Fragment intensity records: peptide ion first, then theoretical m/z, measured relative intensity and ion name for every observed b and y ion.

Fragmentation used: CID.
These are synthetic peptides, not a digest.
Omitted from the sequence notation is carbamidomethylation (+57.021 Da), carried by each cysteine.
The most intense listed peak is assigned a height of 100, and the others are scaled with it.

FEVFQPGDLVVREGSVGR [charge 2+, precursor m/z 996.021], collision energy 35
277.118: 1 b2
331.209: 2 y3
376.187: 9 b3
418.241: 1 y4
475.262: 19 y5
479.775: 1 y9^2+
523.255: 4 b4
536.317: 59 y10^2+
593.831: 2 y11^2+
604.305: 9 y6
622.341: 1 y12^2+
651.314: 11 b5
670.868: 32 y13^2+
694.372: 1 b12^2+
734.897: 5 y14^2+
748.366: 1 b6
758.893: 1 b13^2+
760.406: 3 y7
787.404: 1 b14^2+
805.388: 1 b7
808.431: 11 y15^2+
830.920: 1 b15^2+
857.965: 100 y16^2+
859.474: 9 y8
880.454: 1 b16^2+
908.965: 1 b17^2+
920.415: 13 b8
922.487: 5 y17^2+
958.543: 4 y9
1033.499: 1 b9
1071.627: 69 y10
1132.567: 2 b10
1186.654: 2 y11
1231.636: 1 b11
1243.675: 1 y12
1340.728: 10 y13
1387.737: 6 b12
1468.787: 1 y14
1516.779: 17 b13
1573.801: 1 b14
1615.855: 1 y15
1660.833: 2 b15
1759.901: 2 b16
1816.923: 6 b17
1843.966: 1 y17

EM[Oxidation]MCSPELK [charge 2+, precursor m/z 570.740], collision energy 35
260.197: 19 y2
277.085: 1 b2
287.166: 1 y5^2+
367.181: 1 y6^2+
389.239: 5 y3
408.126: 7 b3
486.292: 100 y4
506.219: 5 y8^2+
573.324: 1 y5
655.188: 3 b5
733.355: 65 y6
752.241: 1 b6
864.395: 5 y7
881.284: 9 b7
994.368: 4 b8
1011.431: 1 y8

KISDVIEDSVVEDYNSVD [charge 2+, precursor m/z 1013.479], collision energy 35
320.145: 1 y3
329.218: 2 b3
434.188: 4 y4
444.245: 6 b4
494.253: 1 b9^2+
543.314: 14 b5
593.322: 2 b11^2+
597.251: 7 y5
656.398: 31 b6
657.843: 6 b12^2+
712.278: 10 y6
715.357: 3 b13^2+
785.440: 24 b7
796.888: 7 b14^2+
841.321: 38 y7
853.910: 10 b15^2+
897.426: 45 b16^2+
900.467: 33 b8
940.389: 53 y8
946.960: 51 b17^2+
987.499: 22 b9
1039.458: 9 y9
1086.568: 93 b10
1126.490: 10 y10
1185.636: 100 b11
1241.517: 12 y11
1314.679: 56 b12
1370.559: 23 y12
1429.706: 16 b13
1483.643: 12 y13
1582.712: 1 y14
1592.769: 21 b14
1697.739: 1 y15
1706.812: 10 b15
1784.771: 2 y16
1793.844: 2 b16
1897.855: 1 y17

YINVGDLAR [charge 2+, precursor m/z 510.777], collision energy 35
175.119: 2 y1
246.156: 3 y2
266.148: 1 y5^2+
277.155: 28 b2
315.682: 1 y6^2+
359.240: 5 y3
372.704: 2 y7^2+
391.198: 17 b3
429.246: 1 y8^2+
474.267: 6 y4
490.266: 30 b4
531.289: 62 y5
547.287: 3 b5
630.357: 15 y6
662.314: 3 b6
744.400: 100 y7
775.398: 2 b7
846.436: 1 b8
857.484: 2 y8

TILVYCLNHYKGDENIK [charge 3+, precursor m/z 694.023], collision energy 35
215.139: 4 b2
260.197: 1 y2
328.223: 6 b3
338.169: 1 y6^2+
374.240: 1 y3
402.217: 1 y7^2+
427.292: 2 b4
483.748: 2 y8^2+
503.282: 2 y4
552.278: 4 y9^2+
557.789: 1 b9^2+
590.355: 1 b5
609.299: 3 y10^2+
618.309: 1 y5
639.321: 1 b10^2+
665.841: 2 y11^2+
675.331: 3 y6
703.368: 1 b11^2+
731.879: 1 b12^2+
745.856: 10 y12^2+
750.385: 1 b6
789.393: 3 b13^2+
803.426: 1 y7
827.388: 53 y13^2+
863.470: 1 b7
876.922: 39 y14^2+
910.935: 1 b15^2+
933.464: 100 y15^2+
966.489: 1 y8
967.477: 1 b16^2+
977.512: 1 b8
1103.548: 1 y9
1114.571: 1 b9
1217.591: 1 y10
1277.635: 1 b10
1405.730: 1 b11
1577.778: 1 b13

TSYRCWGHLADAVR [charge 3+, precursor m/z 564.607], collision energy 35
173.116: 1 y3^2+
175.119: 6 y1
189.087: 2 b2
254.629: 1 b4^2+
266.148: 2 y5^2+
274.187: 1 y2
322.690: 3 y6^2+
345.224: 32 y3
352.150: 1 b3
391.219: 20 y7^2+
419.730: 8 y8^2+
456.195: 2 b7^2+
460.251: 23 y4
508.251: 11 b4
512.770: 4 y9^2+
524.725: 58 b8^2+
531.289: 100 y5
581.267: 38 b9^2+
592.785: 3 y10^2+
616.785: 13 b10^2+
644.373: 77 y6
668.282: 4 b5
670.836: 4 y11^2+
674.299: 32 b11^2+
709.817: 20 b12^2+
752.367: 19 y12^2+
759.351: 20 b13^2+
781.432: 10 y7
795.883: 5 y13^2+
838.453: 5 y8
854.361: 7 b6
911.383: 24 b7
1024.532: 1 y9
1048.442: 5 b8
1232.563: 1 b10
1418.627: 1 b12

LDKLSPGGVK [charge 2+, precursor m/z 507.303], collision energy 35
147.113: 3 y1
229.118: 7 b2
229.142: 7 y5^2+
246.181: 3 y2
279.168: 1 b5^2+
303.203: 3 y3
329.200: 4 y7^2+
356.205: 1 b7^2+
357.213: 16 b3
360.224: 4 y4
384.716: 22 b8^2+
393.248: 94 y8^2+
434.250: 7 b9^2+
450.761: 52 y9^2+
457.277: 46 y5
470.297: 46 b4
544.309: 100 y6
557.329: 21 b5
654.382: 3 b6
657.393: 86 y7
711.404: 2 b7
768.425: 4 b8
785.488: 17 y8
867.493: 26 b9
900.515: 5 y9

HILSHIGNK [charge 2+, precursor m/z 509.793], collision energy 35
147.113: 2 y1
216.134: 2 y4^2+
226.137: 18 b4^2+
251.150: 41 b2
261.156: 4 y2
294.666: 3 b5^2+
318.177: 7 y3
328.180: 1 y6^2+
351.208: 4 b6^2+
364.234: 6 b3
379.719: 4 b7^2+
431.261: 12 y4
436.741: 13 b8^2+
441.264: 10 y8^2+
451.266: 12 b4
568.320: 5 y5
588.325: 8 b5
655.352: 18 y6
701.409: 10 b6
758.431: 7 b7
768.436: 100 y7
872.474: 11 b8
881.520: 16 y8

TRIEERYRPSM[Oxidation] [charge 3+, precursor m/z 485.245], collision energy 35
166.053: 4 y1
186.124: 1 b3^2+
253.085: 1 y2
258.156: 6 b2
315.166: 1 b5^2+
335.155: 1 y5^2+
350.138: 6 y3
371.240: 7 b3
393.217: 11 b6^2+
413.205: 27 y6^2+
477.727: 79 y7^2+
500.283: 100 b4
506.239: 2 y4
542.248: 11 y8^2+
552.799: 9 b8^2+
598.790: 10 y9^2+
601.325: 3 b9^2+
629.325: 11 b5
644.841: 13 b10^2+
669.302: 6 y5
785.426: 1 b6
948.490: 1 b7

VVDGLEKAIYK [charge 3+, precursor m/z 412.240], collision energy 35
147.113: 1 y1
199.144: 7 b2
212.134: 1 y3^2+
247.652: 1 y4^2+
310.176: 1 y2
311.700: 1 y5^2+
314.171: 1 b3
371.193: 1 b4
371.211: 1 b7^2+
376.221: 1 y6^2+
406.729: 1 b8^2+
423.260: 1 y3
432.763: 1 y7^2+
461.274: 4 y8^2+
484.277: 1 b5
494.297: 1 y4
518.787: 100 y9^2+
544.803: 1 b10^2+
568.322: 23 y10^2+
613.319: 1 b6
622.392: 1 y5
741.414: 1 b7
751.435: 1 y6
812.451: 1 b8
921.540: 1 y8
925.535: 1 b9